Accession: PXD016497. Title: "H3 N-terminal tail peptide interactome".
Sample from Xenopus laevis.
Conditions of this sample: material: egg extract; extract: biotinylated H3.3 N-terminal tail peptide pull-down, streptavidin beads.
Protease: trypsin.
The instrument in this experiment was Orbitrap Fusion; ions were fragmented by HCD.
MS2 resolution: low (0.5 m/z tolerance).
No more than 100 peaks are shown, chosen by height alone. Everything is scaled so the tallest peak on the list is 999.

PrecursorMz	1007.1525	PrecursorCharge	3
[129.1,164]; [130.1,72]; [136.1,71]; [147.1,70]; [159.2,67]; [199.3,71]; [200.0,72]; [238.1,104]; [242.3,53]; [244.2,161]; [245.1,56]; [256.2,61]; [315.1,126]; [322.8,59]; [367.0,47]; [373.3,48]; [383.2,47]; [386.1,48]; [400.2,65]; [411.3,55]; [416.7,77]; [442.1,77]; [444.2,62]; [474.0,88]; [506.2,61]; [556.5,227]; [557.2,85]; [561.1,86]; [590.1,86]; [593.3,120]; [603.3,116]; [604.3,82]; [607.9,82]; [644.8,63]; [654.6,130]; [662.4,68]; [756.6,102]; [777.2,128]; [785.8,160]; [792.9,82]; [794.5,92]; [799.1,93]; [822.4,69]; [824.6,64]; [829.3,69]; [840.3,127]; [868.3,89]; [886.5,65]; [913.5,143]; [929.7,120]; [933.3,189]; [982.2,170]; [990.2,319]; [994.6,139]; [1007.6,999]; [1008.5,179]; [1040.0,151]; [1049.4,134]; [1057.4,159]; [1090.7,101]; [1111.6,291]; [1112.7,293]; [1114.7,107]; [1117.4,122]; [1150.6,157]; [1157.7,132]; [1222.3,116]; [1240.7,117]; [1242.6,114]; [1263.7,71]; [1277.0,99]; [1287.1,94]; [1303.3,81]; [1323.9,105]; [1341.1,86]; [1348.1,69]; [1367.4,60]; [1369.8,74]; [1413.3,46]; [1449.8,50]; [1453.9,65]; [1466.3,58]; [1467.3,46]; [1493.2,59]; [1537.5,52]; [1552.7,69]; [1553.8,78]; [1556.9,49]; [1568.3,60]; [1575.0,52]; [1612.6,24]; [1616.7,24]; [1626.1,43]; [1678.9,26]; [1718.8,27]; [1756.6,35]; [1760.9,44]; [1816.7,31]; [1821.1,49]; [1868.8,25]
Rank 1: AGSASGFSNFNPNTNPSAWPALVQEGNRK at M+1
Estimated probability: 50%
Next best: AGSASGFSNFNPNTNPSAWPALVQ[+0.9840]EGNRK (prob. 15%); something else (prob. 35%)
The 1 Da shift has two readings: isotope or deamidation.
Neutral mass: 3018.436 Da (M+1 peak)
Fragment assignments (top candidate): 129.1 b2, 147.1 y1, 159.2 imm W, 400.2 y3-NH3, 474.0 y4, 556.5 y10 2+ or y15 3+, 590.1 y16 3+, 603.3 y5, 777.2 y14 2+, 785.8 y21 3+, 990.2 y18 2+, 1111.6 y10, 1552.7 y14, 1553.8 y14 iso1